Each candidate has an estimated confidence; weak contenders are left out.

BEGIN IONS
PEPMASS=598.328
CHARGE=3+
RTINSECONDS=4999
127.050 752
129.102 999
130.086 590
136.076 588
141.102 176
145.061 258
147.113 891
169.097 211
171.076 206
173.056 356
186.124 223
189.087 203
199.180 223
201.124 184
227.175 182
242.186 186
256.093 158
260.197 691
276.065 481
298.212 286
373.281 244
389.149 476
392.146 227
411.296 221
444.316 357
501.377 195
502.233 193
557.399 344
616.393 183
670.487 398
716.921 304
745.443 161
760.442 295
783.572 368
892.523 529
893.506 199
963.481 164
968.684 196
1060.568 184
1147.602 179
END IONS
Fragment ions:
147.113	y1
260.197	y2
373.281	y3
444.316	y4
557.399	y5
670.487	y6
783.572	y7
968.684	y8
716.921	y12(2+)
760.442	y13(2+)
173.056	b2
129.102	y1-18
130.086	y1-17
242.186	y2-18
256.093	b3-18
145.061	a2
171.076	internal-TS-18
189.087	internal-TS
199.180	internal-LL-28
227.175	internal-LL
298.212	internal-LLA
411.296	internal-LLLA
136.076	immonium Y
Peptide: GDTSGDYEK(+57.02)LLLALIK, 90%
Formula: C80H133N19O27 | Calculated mass: 1791.9618 Da | Intensity explained: 64% | Protein: Annexin (DPMN_098065, A0A9D4R6A9) | Location: 311-326 | Taxon: Dreissena polymorpha | Measured neutral mass: 1791.962 Da

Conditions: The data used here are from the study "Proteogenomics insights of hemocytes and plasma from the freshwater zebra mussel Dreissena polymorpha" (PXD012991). Origin (species): Dreissena polymorpha. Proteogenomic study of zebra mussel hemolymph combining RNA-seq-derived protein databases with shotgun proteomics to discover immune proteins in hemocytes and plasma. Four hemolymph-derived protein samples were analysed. Digestion was done with trypsin. Acquisition was done on Q Exactive.